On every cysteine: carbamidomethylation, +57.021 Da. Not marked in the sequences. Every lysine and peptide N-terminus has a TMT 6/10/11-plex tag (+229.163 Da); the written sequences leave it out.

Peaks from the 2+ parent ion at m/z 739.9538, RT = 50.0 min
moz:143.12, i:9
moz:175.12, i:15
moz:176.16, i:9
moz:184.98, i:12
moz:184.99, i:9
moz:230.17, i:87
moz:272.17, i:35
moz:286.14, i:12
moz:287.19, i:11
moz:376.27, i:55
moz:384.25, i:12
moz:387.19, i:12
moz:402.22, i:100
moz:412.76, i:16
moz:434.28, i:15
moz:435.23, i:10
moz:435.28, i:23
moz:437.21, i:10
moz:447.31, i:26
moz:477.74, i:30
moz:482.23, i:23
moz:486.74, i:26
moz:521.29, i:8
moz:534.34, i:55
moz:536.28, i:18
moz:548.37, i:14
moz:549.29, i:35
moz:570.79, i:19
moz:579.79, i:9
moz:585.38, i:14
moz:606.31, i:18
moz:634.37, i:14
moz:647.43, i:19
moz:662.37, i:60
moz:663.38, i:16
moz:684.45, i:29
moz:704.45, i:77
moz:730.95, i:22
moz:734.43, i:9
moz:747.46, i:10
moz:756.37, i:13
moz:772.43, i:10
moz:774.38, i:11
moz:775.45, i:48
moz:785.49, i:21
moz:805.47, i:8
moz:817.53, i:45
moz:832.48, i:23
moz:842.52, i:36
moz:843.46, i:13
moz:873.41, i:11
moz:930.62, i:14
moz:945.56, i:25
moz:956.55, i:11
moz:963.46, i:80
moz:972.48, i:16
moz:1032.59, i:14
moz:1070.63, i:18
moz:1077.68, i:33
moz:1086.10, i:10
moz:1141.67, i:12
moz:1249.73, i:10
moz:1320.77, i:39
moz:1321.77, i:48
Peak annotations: [(376.27, "y1 +K"), (447.31, "y2 +A"), (534.34, "y3 +S"), (647.43, "y4 +L"), (704.45, "y5 +G"), (817.53, "y6 +L"), (930.62, "y7 +L"), (1077.68, "y8 +F"), (287.19, "b1 +G"), (402.22, "b2 +D"), (549.29, "b3 +F"), (662.37, "b4 +L"), (775.45, "b5 +L"), (832.48, "b6 +G"), (945.56, "b7 +L"), (1032.59, "b8 +S"), (521.29, "a3"), (634.37, "a4"), (747.46, "a5"), (730.95, "p-H2O++"), (230.17, "intact tag")]
Rank 1: GDFLLGLSAK
Reliability: almost certain, 99%
Mods: only the fixed ones
Error: +1.4 ppm
Intensity explained: 50%
Bond coverage: 9 of 9
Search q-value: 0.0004
Measured neutral mass: 1477.893 Da
Peptide ends: one end was not made by the enzyme
Residues whose order the peaks leave open: none

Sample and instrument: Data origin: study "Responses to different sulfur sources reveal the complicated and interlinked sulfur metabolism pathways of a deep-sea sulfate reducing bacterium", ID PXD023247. This sample is of Oceanidesulfovibrio marinus origin. Sample conditions: run type: fraction series; strain: CS1; material: cells. enzyme=trypsin. Acquisition details: instrument Q Exactive Plus, fragmentation HCD.